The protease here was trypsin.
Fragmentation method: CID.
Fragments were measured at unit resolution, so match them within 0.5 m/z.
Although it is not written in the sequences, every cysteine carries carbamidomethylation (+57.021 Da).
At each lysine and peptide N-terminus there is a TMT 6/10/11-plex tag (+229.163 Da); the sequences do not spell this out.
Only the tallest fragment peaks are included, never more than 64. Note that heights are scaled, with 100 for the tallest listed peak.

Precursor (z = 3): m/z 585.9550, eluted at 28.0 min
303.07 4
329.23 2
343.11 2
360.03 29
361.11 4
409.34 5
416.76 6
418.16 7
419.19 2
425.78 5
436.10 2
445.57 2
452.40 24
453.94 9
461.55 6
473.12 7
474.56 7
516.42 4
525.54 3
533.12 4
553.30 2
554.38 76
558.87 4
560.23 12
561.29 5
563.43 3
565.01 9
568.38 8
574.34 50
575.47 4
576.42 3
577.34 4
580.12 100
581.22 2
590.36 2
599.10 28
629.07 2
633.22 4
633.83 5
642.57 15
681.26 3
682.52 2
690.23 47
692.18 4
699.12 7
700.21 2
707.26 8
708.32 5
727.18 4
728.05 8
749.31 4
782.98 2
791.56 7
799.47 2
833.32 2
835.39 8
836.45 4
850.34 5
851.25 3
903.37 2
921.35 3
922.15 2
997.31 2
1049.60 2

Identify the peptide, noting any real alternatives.
GFEEGTAQM(+15.99)SLGQR
ID confidence: 99%
Next best: n/a

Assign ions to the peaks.
303.07	y2
343.11	y3-NH3
360.03	y3
361.11	y3 iso1
418.16	y7++
452.40	b7-H2O++
453.94	y8++
473.12	y4
560.23	y5
561.29	y5 iso1
580.12	precursor-H2O+++
599.10	b9++
642.57	b10++
690.23	y6-NH3 or b11-H2O++
692.18	b4
707.26	y6
749.31	b5
835.39	y7
836.45	y7 iso1
850.34	b6
851.25	b6 iso1
921.35	b7
922.15	b7 iso1